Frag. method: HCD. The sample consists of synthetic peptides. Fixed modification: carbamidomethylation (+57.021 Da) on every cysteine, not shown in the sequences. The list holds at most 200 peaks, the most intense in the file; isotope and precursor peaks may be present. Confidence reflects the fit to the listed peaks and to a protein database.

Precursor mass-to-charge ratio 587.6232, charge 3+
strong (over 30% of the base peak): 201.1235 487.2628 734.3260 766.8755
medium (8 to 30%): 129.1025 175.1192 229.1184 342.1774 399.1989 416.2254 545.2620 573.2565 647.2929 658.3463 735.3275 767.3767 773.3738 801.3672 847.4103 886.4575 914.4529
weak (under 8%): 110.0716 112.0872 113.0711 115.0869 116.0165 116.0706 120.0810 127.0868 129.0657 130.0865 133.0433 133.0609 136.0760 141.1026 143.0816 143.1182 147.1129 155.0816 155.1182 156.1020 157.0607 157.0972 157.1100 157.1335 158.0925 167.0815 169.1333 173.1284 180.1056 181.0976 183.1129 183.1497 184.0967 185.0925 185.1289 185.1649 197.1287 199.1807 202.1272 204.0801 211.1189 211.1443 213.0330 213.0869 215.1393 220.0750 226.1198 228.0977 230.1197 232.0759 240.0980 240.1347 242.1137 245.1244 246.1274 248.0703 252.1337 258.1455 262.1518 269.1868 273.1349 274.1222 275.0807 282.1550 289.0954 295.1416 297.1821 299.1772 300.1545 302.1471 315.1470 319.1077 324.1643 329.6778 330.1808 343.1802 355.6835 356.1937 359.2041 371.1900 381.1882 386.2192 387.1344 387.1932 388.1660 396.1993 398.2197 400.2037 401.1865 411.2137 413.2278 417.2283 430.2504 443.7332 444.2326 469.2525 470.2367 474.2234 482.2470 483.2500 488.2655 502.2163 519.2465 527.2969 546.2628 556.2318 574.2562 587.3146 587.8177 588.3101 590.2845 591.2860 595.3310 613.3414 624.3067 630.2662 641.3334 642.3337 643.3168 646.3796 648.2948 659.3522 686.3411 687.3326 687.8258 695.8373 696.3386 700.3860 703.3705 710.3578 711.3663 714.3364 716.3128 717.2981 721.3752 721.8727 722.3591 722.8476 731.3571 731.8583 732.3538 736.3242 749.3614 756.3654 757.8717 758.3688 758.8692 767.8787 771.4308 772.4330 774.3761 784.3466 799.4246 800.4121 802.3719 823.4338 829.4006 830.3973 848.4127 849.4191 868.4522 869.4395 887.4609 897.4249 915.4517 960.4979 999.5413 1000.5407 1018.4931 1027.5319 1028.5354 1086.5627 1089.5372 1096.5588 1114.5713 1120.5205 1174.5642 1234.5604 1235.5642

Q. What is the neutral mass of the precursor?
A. 1759.848 Da, i.e. (m/z − 1.00728) × 3.

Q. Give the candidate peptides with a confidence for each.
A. DIAARNCLLSCAGPSR 99%

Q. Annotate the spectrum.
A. imm(R-NH3) at 112.0872 | internal AA-CO at 115.0869 | internal GP-CO at 127.0868 | internal AG at 129.0657 | imm(C(cam)) at 133.0433 | internal AA at 143.0816 | internal GP at 155.0816 | internal PS-CO at 157.0972 | y1-H2O at 157.1100 | internal IA-CO at 157.1335 | y1-NH3 at 158.0925 | internal PS-H2O at 167.0815 | y1 at 175.1192 | y3 2+ at 180.1056 | internal PS at 185.0925 | internal IA at 185.1289 | a2 at 201.1235 | a2 13C at 202.1272 | internal CA-CO at 204.0801 | internal SC-CO at 220.0750 | internal AGP at 226.1198 | b2 at 229.1184 | b2 13C at 230.1197 | internal CA at 232.0759 | internal GPS at 242.1137 | y2-NH3 at 245.1244 | internal CL-CO at 246.1274 | internal SC at 248.0703 | y2 at 262.1518 | internal CL at 274.1222 | internal NC at 275.0807 | internal CAG at 289.0954 | b3 at 300.1545 | y6-H2O 2+ at 315.1470 | internal SCA at 319.1077 | y3-NH3 at 342.1774 | y3-NH3 13C at 343.1802 | y3 at 359.2041 | b4 at 371.1900 | internal NCL at 388.1660 | y4-NH3 at 399.1989 | y4-NH3 13C at 400.2037 | b7 2+ at 401.1865 | internal AARN at 413.2278 | y4 at 416.2254 | y4 13C at 417.2283 | y5-H2O at 469.2525 | y5-NH3 at 470.2367 | y5 at 487.2628 | y5 13C at 488.2655 | internal ARNC at 502.2163 | b5 at 527.2969 | a6 at 613.3414 | b6-NH3 at 624.3067 | y6-NH3 at 630.2662 | b6 at 641.3334 | b6 13C at 642.3337 | y6 at 647.2929 | y6 13C at 648.2948 | y12 2+ at 695.8373 | y12 2+ 13C at 696.3386 | y7-H2O at 716.3128 | y7-NH3 at 717.2981 | y13-NH3 2+ at 722.8476 | y13 2+ at 731.3571 | y13 2+ 13C at 731.8583 | y13 2+ 13C2 at 732.3538 | y7 at 734.3260 | y7 13C at 735.3275 | y7 13C2 at 736.3242 | y14-H2O 2+ at 757.8717 | y14-NH3 2+ at 758.3688 | y14-NH3 2+ 13C at 758.8692 | y14 2+ at 766.8755 | y14 2+ 13C at 767.3767 | y14 2+ 13C2 at 767.8787 | a7 at 773.3738 | a7 13C at 774.3761 | b7-NH3 at 784.3466 | b7 at 801.3672 | b7 13C at 802.3719 | y8-H2O at 829.4006 | y8-H2O 13C at 830.3973 | y8 at 847.4103 | y8 13C at 848.4127 | y8 13C2 at 849.4191 | a8 at 886.4575 | a8 13C at 887.4609 | b8-NH3 at 897.4249 | b8 at 914.4529 | b8 13C at 915.4517 | y9 at 960.4979 | a9 at 999.5413 | a9 13C at 1000.5407 | b9 at 1027.5319 | b9 13C at 1028.5354 | b10-H2O at 1096.5588 | b10 at 1114.5713 | y10 at 1120.5205 | y11 at 1234.5604 | y11 13C at 1235.5642

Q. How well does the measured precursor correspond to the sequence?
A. Computed m/z 587.6225, giving +1.1 ppm error.

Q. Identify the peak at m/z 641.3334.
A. Identity of m/z 641.3334: b6 - the first 6 residues (DIAARN), charge 1+.

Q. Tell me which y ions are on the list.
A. y1, y2, y3, y4, y5, y6, y7, y8, y9, y10, y11, y12, y13 and y14.